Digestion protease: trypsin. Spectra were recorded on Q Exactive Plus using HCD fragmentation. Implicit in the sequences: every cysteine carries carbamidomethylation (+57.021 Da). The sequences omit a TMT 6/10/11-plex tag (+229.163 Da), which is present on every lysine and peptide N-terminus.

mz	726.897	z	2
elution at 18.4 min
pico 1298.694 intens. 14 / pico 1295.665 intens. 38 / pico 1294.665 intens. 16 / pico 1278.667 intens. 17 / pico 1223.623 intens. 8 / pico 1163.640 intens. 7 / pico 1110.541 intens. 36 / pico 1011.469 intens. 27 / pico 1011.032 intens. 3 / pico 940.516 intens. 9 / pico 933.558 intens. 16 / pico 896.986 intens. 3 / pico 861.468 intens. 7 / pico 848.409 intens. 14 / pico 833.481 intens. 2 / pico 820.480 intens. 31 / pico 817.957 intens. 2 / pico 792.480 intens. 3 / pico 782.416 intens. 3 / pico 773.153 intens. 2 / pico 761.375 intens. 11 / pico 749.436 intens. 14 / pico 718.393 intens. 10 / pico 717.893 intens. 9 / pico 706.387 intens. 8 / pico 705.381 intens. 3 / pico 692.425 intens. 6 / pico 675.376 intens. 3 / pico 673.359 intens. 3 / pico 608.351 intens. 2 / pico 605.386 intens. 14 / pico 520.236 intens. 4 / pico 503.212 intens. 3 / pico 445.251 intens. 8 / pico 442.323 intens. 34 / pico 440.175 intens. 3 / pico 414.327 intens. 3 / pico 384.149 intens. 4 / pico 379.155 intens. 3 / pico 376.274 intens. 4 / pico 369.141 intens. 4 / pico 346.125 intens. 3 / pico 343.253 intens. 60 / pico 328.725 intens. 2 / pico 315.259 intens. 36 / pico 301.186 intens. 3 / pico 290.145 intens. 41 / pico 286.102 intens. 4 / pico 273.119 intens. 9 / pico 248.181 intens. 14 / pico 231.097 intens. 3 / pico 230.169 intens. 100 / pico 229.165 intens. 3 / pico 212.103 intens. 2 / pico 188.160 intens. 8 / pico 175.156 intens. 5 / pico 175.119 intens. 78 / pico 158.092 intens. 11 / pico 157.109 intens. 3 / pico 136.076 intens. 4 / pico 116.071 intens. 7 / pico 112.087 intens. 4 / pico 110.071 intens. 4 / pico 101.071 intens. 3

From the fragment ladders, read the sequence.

The 2+ precursor at m/z 726.897 corresponds to a neutral mass of 1451.779 Da.

y series | from C-terminus | start H2O + H+ (19.018):
y1 175.119: +156.101 = R
y2 290.145: +115.026 = D
y4 520.236: +230.091 = a gap that could be E + T, or M + V
y? 761.375: +241.139 = a gap that could be L/I + Q
y? 848.409: +87.034 = S
y? 1011.469: +163.060 = Y
y? 1110.541: +99.072 = V
Step from the last y ion to MH+: 342.25 = L/I with the terminal +229.16

b ions read from the N-terminal end; the starting point is a proton (1.007):
b1 343.253: +342.246 = L/I with the terminal +229.16
b2 442.323: +99.070 = V
b3 605.386: +163.063 = Y
b4 692.425: +87.039 = S
b5 749.436: +57.011 = G
b6 820.480: +71.044 = A
b7 933.558: +113.078 = L/I
b9 1163.640: +230.082 = a gap that could be E + T
b10 1278.667: +115.027 = D
From the last b ion to the whole peptide (MH+ - H2O): 156.11 = R

Together the steps give LVYSGAL<230.082>DR, with each open stretch written as its mass. Any L could be I.

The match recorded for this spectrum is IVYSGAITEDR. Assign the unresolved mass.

230.082 Da is TE, whose residues add up to 230.090.
Whole peptide: calculated 1451.782 Da, measured 1451.779.

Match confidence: very high
Peak assignments:
112.087,immonium R-NH3
136.076,immonium Y
157.109,y1-H2O
158.092,y1-NH3
175.119,y1
230.169,whole tag
231.097,internal-TE
273.119,y2-NH3
290.145,y2
315.259,a1
343.253,b1
346.125,internal-TED
414.327,a2
442.323,b2
503.212,y4-NH3
520.236,y4
605.386,b3
692.425,b4
717.893,precursor-H2O^2
718.393,precursor-NH3^2
749.436,b5
761.375,y7
792.480,a6
820.480,b6
848.409,y8
933.558,b7
1011.469,y9
1110.541,y10
1163.640,b9
1278.667,b10